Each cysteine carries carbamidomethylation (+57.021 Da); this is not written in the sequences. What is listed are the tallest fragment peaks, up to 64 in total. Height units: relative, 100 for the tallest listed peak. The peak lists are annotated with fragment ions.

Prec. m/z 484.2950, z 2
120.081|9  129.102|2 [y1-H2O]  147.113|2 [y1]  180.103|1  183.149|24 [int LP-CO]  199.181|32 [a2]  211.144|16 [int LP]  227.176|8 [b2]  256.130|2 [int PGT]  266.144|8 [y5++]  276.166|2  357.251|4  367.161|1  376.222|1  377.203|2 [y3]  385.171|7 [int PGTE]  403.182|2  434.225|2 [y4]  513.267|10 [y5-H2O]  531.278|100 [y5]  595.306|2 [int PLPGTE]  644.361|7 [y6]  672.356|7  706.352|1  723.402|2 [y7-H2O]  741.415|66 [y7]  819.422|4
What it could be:
  LLPLPGTEK | 0.55
  LLPIPGTEK | 0.40
Mass alone cannot separate the I and L versions.
Measured neutral mass: 966.575 Da

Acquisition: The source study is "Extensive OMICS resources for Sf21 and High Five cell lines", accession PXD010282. Species listed for the study: Spodoptera frugiperda and Trichoplusia ni. Experimental condition: strain: High Five; material: cells; extract: tryptic peptides, high pH reversed-phase prefractionated; method: MaxQuant Andromeda peak list, HCD FTMS. Protein cleavage by trypsin. Fragments with a clear isotope pattern were recalculated as singly charged ions.